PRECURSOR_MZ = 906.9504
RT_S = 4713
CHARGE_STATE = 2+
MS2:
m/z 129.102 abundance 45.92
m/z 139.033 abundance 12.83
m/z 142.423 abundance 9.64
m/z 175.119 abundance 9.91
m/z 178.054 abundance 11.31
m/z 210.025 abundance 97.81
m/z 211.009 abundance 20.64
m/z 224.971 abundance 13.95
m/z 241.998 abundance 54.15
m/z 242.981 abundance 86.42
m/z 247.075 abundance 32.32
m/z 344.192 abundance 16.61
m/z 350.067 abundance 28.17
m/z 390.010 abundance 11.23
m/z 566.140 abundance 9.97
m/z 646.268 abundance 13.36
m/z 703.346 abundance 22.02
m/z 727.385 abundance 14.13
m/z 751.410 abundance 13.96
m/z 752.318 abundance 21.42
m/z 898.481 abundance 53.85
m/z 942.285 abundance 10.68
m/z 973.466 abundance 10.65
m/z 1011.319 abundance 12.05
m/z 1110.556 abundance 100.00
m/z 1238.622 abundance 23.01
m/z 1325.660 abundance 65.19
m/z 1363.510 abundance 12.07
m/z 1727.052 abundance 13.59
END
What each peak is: 751.410 is y6, 898.481 is y7 +F, 1110.556 is y9 +PD, 1238.622 is y11 +GA, 1325.660 is y12 +S, 727.385 is y13++ +K, 247.075 is b2 +MD, 703.346 is b7, 129.102 is y1-H2O, 344.192 is internal-KSGA
Candidate sequences:
1. MDIKSGAPDFPSTYRK (confidence 0.90)
Elemental formula: C80H125N21O25S
Precursor mass error: -0.8 ppm
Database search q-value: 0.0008

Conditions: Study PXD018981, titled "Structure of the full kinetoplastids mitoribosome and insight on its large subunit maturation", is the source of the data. Organisms in this study: Leishmania tarentolae and Trypanosoma cruzi cruzi. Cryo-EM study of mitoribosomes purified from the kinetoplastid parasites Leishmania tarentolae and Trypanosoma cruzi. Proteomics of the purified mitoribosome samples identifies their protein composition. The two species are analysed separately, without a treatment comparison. Digest: trypsin. Analysis was carried out on Q Exactive.